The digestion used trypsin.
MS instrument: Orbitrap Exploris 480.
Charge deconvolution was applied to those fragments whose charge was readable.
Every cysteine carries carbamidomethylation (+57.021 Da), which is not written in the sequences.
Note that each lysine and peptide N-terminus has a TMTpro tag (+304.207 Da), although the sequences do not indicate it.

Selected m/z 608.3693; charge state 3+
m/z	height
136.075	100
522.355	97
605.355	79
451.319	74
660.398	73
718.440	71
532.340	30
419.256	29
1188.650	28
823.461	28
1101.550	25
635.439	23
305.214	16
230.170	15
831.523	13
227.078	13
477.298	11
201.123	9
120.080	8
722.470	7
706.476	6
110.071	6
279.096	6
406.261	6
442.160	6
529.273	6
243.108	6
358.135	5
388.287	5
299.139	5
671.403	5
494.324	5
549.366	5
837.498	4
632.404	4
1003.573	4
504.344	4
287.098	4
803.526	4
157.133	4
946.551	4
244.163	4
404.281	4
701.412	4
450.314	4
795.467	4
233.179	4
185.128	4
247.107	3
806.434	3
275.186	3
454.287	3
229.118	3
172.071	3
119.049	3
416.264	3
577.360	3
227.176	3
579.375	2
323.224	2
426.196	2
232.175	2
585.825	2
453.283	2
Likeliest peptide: TAQLIDGNALAK
Assignment confidence: firm, 99%
Modified residues: only the fixed ones | Calculated monoisotopic mass: 1822.0809 Da | Precursor mass error: +2.8 ppm | Cleavages seen: 11 of 11 | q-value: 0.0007 | Stretches of unproven order: none
Interpreted peaks:
522.355 → y2
605.355 → b3
451.319 → y1
718.440 → b4
1188.650 → b9
635.439 → y3
305.214 → intact tag
831.523 → b5
477.298 → b2
201.123 → ID-CO internal
706.476 → y4
406.261 → b1
243.108 → GNA internal
358.135 → DGNA internal
1003.573 → b7
504.344 → y2-H2O
287.098 → DGN internal
803.526 → a5
157.133 → AL-CO internal
946.551 → b6
701.412 → b4-NH3
185.128 → AL internal
229.118 → ID internal
172.071 → GN internal
577.360 → a3
227.176 → LI internal